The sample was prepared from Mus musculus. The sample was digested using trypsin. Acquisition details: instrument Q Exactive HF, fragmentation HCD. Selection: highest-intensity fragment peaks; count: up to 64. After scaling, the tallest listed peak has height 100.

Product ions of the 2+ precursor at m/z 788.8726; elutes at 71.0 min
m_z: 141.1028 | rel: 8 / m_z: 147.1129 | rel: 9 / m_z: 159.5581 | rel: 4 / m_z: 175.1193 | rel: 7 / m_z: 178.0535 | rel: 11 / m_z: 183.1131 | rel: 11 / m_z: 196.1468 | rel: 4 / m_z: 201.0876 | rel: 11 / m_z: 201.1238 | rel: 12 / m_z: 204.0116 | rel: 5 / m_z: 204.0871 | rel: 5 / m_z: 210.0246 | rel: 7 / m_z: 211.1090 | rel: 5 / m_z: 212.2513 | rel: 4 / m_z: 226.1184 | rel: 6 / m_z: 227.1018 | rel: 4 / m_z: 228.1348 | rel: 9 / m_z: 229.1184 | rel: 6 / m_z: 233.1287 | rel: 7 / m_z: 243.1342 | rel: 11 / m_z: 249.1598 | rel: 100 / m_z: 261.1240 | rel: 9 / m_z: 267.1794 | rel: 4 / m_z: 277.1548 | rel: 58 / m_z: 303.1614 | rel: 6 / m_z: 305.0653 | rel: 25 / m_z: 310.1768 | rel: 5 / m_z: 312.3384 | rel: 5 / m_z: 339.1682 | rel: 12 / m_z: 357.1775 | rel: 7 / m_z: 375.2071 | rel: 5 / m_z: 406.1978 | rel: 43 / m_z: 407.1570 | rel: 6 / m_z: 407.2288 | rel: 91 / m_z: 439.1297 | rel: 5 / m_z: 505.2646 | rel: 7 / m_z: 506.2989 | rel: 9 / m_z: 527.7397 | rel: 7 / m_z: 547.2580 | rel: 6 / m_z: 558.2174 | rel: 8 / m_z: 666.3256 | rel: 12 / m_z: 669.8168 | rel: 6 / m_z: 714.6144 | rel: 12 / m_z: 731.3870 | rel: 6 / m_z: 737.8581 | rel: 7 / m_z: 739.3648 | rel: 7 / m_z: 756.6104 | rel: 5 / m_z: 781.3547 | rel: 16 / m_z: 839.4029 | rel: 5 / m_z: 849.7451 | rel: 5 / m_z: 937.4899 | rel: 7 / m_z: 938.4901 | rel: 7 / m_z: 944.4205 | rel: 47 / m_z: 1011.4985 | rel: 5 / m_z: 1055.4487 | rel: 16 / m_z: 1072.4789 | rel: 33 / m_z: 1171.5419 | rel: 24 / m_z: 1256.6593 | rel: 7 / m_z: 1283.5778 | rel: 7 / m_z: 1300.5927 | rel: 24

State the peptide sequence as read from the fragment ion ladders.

At charge 2+, a precursor m/z of 788.8726 gives a neutral mass of 1575.731 Da.

Start at 19.018 (water plus a proton) and follow the y series from the C-terminus:
y1 147.1129: +128.0951 = K
y2 310.1768: +163.0639 = Y
y3 407.2288: +97.0520 = P
y4 506.2989: +99.0701 = V
y5 666.3256: +160.0267 = C(+57.02)
y6 781.3547: +115.0291 = D
y7 944.4205: +163.0658 = Y
y8 1072.4789: +128.0584 = Q
y9 1171.5419: +99.0630 = V
y10 1300.5927: +129.0508 = E
The whole peptide (MH+) lies 276.15 above the last y ion, matching possibly L/I + Y

b ions: N-terminus first, starting mass one proton (1.007):
b2 277.1548: +276.1475 = possibly L/I + Y
b3 406.1978: +129.0430 = E
b4 505.2646: +99.0668 = V

That gives (276.1475 Da)EVQYDC(cam)VPYK; these steps do not settle the rest.

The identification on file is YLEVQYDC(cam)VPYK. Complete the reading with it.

- YL: calculated 276.147, observed 276.1475
Calculated mass 1575.728 Da; observed 1575.731 Da.

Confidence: 0.99
Peaks accounted for:
| m/z | ion |
|---|---|
| 147.1129 | y1 |
| 310.1768 | y2 |
| 407.2288 | y3 |
| 506.2989 | y4 |
| 666.3256 | y5 |
| 781.3547 | y6 |
| 944.4205 | y7 |
| 1072.4789 | y8 |
| 1171.5419 | y9 |
| 1300.5927 | y10 |
| 277.1548 | b2 |
| 406.1978 | b3 |
| 505.2646 | b4 |
| 1055.4487 | y8-NH3 |
| 527.7397 | y8-H2O 2+ |
| 249.1598 | a2 |
| 201.1238 | EV-CO internal |
| 211.1090 | EV-H2O internal |
| 228.1348 | VQ internal |
| 229.1184 | EV internal |
| 233.1287 | PY-CO internal |
| 243.1342 | LE internal |
| 261.1240 | PY internal |
| 339.1682 | EVQ-H2O internal |
| 357.1775 | EVQ internal |
| 407.1570 | QYD internal |
| 439.1297 | YDC(cam) internal |